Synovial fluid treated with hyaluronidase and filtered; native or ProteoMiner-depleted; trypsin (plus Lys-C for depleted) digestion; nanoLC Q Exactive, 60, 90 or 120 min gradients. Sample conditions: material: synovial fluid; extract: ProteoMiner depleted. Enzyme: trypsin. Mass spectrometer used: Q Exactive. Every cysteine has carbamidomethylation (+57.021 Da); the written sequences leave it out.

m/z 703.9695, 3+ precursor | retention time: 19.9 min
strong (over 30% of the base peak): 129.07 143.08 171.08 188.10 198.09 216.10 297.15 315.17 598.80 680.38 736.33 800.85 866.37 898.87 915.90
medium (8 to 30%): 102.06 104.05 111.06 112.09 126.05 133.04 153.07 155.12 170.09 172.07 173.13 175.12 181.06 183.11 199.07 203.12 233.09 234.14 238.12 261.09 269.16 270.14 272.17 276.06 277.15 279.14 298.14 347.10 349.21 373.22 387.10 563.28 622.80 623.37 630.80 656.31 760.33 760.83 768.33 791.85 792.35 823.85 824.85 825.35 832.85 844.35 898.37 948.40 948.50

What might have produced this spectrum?
NTVMECDACGM[+15.9949]QPARTPR [0.90]; else NTVM[+15.9949]ECDACGMQPARTPR [0.10]
The site of the modification is ambiguous.

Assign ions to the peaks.
imm(E)	102.06
imm(M)	104.05
imm(R-NH3)	112.09
imm(C(cam))	133.04
y1	175.12
a2	188.10
b2-H2O	198.09
b2-NH3	199.07
b2	216.10
y2	272.17
b3-H2O	297.15
b3-NH3	298.14
b3	315.17
internal CDA	347.10
y6^2+	349.21
y3	373.22
y11-CH4SO^2+	598.80
y11^2+	630.80
y6-NH3	680.38
y13-CH4SO^2+	736.33
y13^2+	768.33
y14-CH4SO^2+	800.85
y14-H2O^2+	823.85
y14^2+	832.85
y15-CH4SO^2+	866.37
y15^2+	898.37
y15^2+ isotope	898.87

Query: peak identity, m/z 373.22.
For m/z 373.22, the assignment is y3: the last 3 residues (TPR), charge 1+.